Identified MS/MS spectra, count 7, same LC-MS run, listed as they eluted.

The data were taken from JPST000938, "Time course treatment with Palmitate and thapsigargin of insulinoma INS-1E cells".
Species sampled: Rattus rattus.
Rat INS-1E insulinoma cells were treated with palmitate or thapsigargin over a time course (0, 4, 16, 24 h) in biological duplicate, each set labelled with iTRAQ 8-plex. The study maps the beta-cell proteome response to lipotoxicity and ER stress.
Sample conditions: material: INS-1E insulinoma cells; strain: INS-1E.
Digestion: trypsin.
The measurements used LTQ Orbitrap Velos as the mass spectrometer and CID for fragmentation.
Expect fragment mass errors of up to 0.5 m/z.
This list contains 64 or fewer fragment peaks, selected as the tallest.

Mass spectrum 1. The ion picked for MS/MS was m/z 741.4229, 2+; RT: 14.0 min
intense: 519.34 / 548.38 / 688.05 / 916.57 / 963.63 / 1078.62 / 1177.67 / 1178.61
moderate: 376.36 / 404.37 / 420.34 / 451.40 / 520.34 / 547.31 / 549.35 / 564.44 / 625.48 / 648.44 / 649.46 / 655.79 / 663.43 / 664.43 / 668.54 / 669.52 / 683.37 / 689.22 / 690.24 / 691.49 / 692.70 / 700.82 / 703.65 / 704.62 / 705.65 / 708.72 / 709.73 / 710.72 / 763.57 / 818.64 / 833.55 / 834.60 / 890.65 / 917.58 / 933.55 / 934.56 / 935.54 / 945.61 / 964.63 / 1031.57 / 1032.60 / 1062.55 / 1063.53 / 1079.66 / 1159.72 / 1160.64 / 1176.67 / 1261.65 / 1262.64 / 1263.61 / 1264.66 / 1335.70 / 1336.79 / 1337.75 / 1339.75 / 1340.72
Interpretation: (itraq8)-VDEANTPK(itraq8) (confidence 0.99)
PTMs: an iTRAQ 8-plex tag on the N-terminus and an iTRAQ 8-plex tag on K8; Formula: C50[13C]14H108N16[15N]2O21; Order not shown by the fragments: none
Marked peaks: [(376.36, "a_1"), (404.37, "b_1"), (451.40, "y_1"), (519.34, "b_2"), (520.34, "b_2 isotope"), (548.38, "y_2"), (549.35, "y_2 isotope"), (648.44, "b_3"), (649.46, "y_3"), (691.49, "a_4"), (763.57, "y_4"), (833.55, "b_5"), (834.60, "y_5"), (916.57, "b_6-H2O"), (917.58, "b_6-H2O isotope"), (934.56, "b_6"), (935.54, "b_6 isotope"), (945.61, "y_6-H2O"), (963.63, "y_6"), (964.63, "y_6 isotope"), (1031.57, "b_7"), (1078.62, "y_7"), (1079.66, "y_7 isotope")]

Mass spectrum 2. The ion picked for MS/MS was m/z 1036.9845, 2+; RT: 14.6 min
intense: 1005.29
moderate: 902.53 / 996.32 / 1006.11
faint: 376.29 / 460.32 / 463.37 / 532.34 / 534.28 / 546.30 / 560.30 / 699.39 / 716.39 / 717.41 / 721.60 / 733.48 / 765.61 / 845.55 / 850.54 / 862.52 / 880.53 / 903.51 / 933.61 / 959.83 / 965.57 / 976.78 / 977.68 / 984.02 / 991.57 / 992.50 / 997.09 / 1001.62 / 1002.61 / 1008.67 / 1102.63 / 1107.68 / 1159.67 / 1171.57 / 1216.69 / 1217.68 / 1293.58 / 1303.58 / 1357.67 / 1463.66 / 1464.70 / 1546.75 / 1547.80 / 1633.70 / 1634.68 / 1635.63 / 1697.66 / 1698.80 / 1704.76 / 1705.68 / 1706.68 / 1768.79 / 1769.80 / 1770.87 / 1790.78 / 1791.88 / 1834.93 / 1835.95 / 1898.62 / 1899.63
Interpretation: (itraq8)-ASM(ox)C(cam)SGGTVGEQQGLDR (confidence 0.90)
PTMs: an iTRAQ 8-plex tag on the N-terminus, oxidation on M3 and carbamidomethylation on C4; Formula: C74[13C]7H137N26[15N]O32S2; Order not shown by the fragments: S2-M3, G6-T8, G10-E11, G14-R17
Marked peaks: [(376.29, "b_1"), (460.32, "y_4"), (699.39, "y_6-NH3"), (716.39, "y_6"), (717.41, "y_6 isotope"), (902.53, "y_8"), (903.51, "y_8 isotope"), (1001.62, "y_9"), (1002.61, "y_9 isotope"), (1171.57, "b_9"), (1216.69, "y_12"), (1217.68, "y_12 isotope"), (1303.58, "y_13"), (1357.67, "b_11"), (1463.66, "y_14"), (1464.70, "y_14 isotope"), (1697.66, "y_16"), (1698.80, "y_16 isotope")]

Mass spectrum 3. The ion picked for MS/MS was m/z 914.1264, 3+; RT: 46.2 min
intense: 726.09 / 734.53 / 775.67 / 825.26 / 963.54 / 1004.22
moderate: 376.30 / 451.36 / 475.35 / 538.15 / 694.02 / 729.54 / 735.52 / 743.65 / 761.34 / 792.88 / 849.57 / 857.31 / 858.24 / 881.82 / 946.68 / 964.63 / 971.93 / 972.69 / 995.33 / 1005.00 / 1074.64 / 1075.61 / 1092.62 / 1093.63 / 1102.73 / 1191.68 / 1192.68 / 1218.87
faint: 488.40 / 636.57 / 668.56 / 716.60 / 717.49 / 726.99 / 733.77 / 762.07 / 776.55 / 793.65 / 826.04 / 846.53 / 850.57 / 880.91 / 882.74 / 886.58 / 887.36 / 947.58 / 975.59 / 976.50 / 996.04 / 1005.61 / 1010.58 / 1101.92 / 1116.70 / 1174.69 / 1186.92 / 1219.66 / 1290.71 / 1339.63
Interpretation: (itraq8)-AVSM(ox)HEVNM(ox)DVVENDPVSK(itraq8) (confidence 0.99)
PTMs: an iTRAQ 8-plex tag on the N-terminus, oxidation on M4, oxidation on M9 and an iTRAQ 8-plex tag on K19; Formula: C101[13C]14H190N30[15N]2O40S2; Order not shown by the fragments: S3-H5, V7-M9, P16-S18
Marked peaks: [(376.30, "b_1"), (451.36, "y_1"), (475.35, "b_2"), (488.40, "b_6 2+"), (668.56, "b_9 2+"), (726.09, "b_10 2+"), (734.53, "y_4"), (735.52, "y_4 isotope"), (775.67, "b_11 2+"), (825.26, "b_12 2+"), (846.53, "b_5"), (849.57, "y_5"), (850.57, "y_5 isotope"), (946.68, "b_14 2+"), (963.54, "y_6"), (964.63, "y_6 isotope"), (975.59, "b_6"), (1004.22, "b_15 2+"), (1074.64, "b_7 or y_7-H2O"), (1075.61, "y_7-NH3"), (1092.62, "y_7"), (1093.63, "y_7 isotope"), (1191.68, "y_8"), (1192.68, "y_8 isotope"), (1290.71, "y_9")]

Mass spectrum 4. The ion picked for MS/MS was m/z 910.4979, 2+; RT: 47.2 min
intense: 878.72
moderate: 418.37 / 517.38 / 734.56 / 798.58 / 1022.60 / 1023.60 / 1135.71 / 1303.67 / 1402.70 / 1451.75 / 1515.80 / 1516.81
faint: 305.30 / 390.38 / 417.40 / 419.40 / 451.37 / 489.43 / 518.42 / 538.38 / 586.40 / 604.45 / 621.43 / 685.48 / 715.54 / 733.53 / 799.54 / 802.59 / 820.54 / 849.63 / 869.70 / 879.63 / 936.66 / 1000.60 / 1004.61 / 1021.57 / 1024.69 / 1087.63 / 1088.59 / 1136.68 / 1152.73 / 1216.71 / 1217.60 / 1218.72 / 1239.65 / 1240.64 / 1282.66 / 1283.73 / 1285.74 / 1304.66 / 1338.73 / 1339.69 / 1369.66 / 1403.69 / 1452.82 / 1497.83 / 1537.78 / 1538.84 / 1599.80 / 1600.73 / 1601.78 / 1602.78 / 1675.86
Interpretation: (itraq8)-LVSESSDIM(ox)SK(itraq8) (confidence 0.99)
PTMs: an iTRAQ 8-plex tag on the N-terminus, oxidation on M9 and an iTRAQ 8-plex tag on K11; Formula: C63[13C]14H134N18[15N]2O27S; Order not shown by the fragments: S6-D7
Marked peaks: [(390.38, "a_1"), (418.37, "b_1"), (419.40, "b_1 isotope"), (451.37, "y_1"), (489.43, "a_2"), (517.38, "b_2"), (518.42, "b_2 isotope"), (538.38, "y_2"), (586.40, "b_3-H2O"), (604.45, "b_3"), (685.48, "y_3"), (715.54, "b_4-H2O"), (733.53, "b_4"), (798.58, "y_4"), (799.54, "y_4 isotope"), (802.59, "b_5-H2O"), (820.54, "b_5"), (1000.60, "y_6"), (1004.61, "b_7-H2O"), (1022.60, "b_7"), (1023.60, "b_7 isotope"), (1087.63, "y_7"), (1088.59, "y_7 isotope"), (1135.71, "b_8"), (1136.68, "b_8 isotope"), (1216.71, "y_8"), (1217.60, "y_8 isotope"), (1282.66, "b_9"), (1283.73, "b_9 isotope"), (1285.74, "y_9-H2O"), (1303.67, "y_9"), (1304.66, "y_9 isotope"), (1369.66, "b_10"), (1402.70, "y_10"), (1403.69, "y_10 isotope")]

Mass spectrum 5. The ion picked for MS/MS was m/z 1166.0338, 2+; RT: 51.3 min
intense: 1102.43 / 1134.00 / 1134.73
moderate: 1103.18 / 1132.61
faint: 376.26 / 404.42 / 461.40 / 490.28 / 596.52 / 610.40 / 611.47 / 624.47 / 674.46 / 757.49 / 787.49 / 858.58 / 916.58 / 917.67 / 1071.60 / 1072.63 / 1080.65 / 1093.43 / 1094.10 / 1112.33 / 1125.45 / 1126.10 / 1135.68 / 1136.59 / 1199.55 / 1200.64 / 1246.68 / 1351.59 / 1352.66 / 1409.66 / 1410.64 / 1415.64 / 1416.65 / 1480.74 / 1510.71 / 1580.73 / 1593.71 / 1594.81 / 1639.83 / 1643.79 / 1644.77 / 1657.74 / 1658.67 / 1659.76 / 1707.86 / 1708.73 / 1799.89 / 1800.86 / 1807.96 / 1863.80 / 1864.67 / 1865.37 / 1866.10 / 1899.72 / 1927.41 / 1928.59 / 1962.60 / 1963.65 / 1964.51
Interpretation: (itraq8)-VGYYETDNYTM(ox)PSPAM(ox)R (confidence 0.90)
PTMs: an iTRAQ 8-plex tag on the N-terminus, oxidation on M11 and oxidation on M16; Formula: C94[13C]7H151N24[15N]O34S2; Order not shown by the fragments: T6-D7, P12-S13, P14-R17
Marked peaks: [(404.42, "b_1"), (461.40, "b_2"), (490.28, "y_4"), (596.52, "a_3"), (624.47, "b_3"), (674.46, "y_6"), (787.49, "b_4"), (916.58, "b_5"), (917.67, "b_5 isotope"), (1132.61, "b_7"), (1199.55, "y_10"), (1200.64, "y_10 isotope"), (1246.68, "b_8"), (1409.66, "b_9"), (1410.64, "b_9 isotope"), (1415.64, "y_12"), (1416.65, "y_12 isotope"), (1510.71, "b_10"), (1639.83, "b_11-H2O"), (1657.74, "b_11"), (1658.67, "b_11 isotope")]

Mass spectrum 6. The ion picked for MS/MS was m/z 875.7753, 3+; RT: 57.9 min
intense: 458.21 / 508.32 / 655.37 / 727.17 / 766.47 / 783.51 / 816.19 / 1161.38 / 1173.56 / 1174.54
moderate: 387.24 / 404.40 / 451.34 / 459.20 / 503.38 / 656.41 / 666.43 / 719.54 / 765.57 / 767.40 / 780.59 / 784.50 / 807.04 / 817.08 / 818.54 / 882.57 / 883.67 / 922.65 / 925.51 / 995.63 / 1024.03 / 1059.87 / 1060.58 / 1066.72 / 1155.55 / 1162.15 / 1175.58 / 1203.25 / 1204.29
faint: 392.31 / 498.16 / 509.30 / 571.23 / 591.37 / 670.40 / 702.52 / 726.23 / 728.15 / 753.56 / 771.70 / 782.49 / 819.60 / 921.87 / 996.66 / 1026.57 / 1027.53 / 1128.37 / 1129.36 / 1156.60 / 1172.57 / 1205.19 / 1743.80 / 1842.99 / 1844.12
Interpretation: (itraq8)-VVYSGDTM(ox)PC(cam)EALVQM(ox)GK(itraq8) (confidence 0.99)
PTMs: an iTRAQ 8-plex tag on the N-terminus, oxidation on M8, carbamidomethylation on C10, oxidation on M16 and an iTRAQ 8-plex tag on K18; Formula: C98[13C]14H185N27[15N]2O36S3; Order not shown by the fragments: G5-D6, P9-E11
Marked peaks: [(392.31, "y_4 2+"), (404.40, "b_1"), (451.34, "y_1"), (503.38, "b_2"), (508.32, "y_2"), (509.30, "y_2 isotope"), (655.37, "y_3"), (656.41, "y_3 isotope"), (666.43, "b_3"), (727.17, "y_10 2+"), (753.56, "b_4"), (766.47, "y_4-NH3"), (767.40, "y_4-NH3 isotope"), (780.59, "b_11 2+"), (782.49, "a_5"), (783.51, "y_4"), (784.50, "y_4 isotope"), (807.04, "b_12-H2O 2+"), (816.19, "b_12 2+"), (882.57, "y_5"), (883.67, "y_5 isotope"), (921.87, "b_14 2+"), (925.51, "b_6"), (995.63, "y_6"), (996.66, "y_6 isotope"), (1026.57, "b_7"), (1027.53, "b_7 isotope"), (1059.87, "b_16 2+"), (1066.72, "y_7"), (1155.55, "b_8-H2O"), (1156.60, "b_8-H2O isotope"), (1173.56, "b_8"), (1174.54, "b_8 isotope"), (1743.80, "b_13"), (1842.99, "b_14"), (1844.12, "b_14 isotope")]

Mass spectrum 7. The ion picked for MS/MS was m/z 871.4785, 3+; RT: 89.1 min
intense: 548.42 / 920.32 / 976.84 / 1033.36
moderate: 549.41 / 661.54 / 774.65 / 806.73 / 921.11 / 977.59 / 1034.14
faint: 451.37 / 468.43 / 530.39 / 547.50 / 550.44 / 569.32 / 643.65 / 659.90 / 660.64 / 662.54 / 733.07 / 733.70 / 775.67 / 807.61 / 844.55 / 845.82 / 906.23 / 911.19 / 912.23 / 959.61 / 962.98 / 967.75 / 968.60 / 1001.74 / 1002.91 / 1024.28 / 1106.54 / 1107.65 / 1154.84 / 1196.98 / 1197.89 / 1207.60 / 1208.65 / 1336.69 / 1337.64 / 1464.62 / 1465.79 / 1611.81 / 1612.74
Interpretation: (itraq8)-YTFQDFTEQFQVLLPK(itraq8) (confidence 0.99)
PTMs: an iTRAQ 8-plex tag on the N-terminus and an iTRAQ 8-plex tag on K16; Formula: C110[13C]14H186N26[15N]2O33; Order not shown by the fragments: T2-F6, Q11-V12
Marked peaks: [(451.37, "y_1"), (468.43, "b_1"), (530.39, "y_2-H2O"), (548.42, "y_2"), (549.41, "y_2 isotope"), (661.54, "y_3"), (662.54, "y_3 isotope"), (774.65, "y_4"), (775.67, "y_4 isotope"), (806.73, "b_10 2+"), (911.19, "b_12-H2O 2+"), (920.32, "b_12 2+"), (967.75, "b_13-H2O 2+"), (976.84, "b_13 2+"), (1001.74, "y_6"), (1002.91, "y_6 isotope"), (1033.36, "b_14 2+"), (1106.54, "b_6"), (1107.65, "b_6 isotope"), (1207.60, "b_7"), (1208.65, "b_7 isotope"), (1336.69, "b_8"), (1337.64, "b_8 isotope"), (1464.62, "b_9"), (1465.79, "b_9 isotope"), (1611.81, "b_10"), (1612.74, "b_10 isotope")]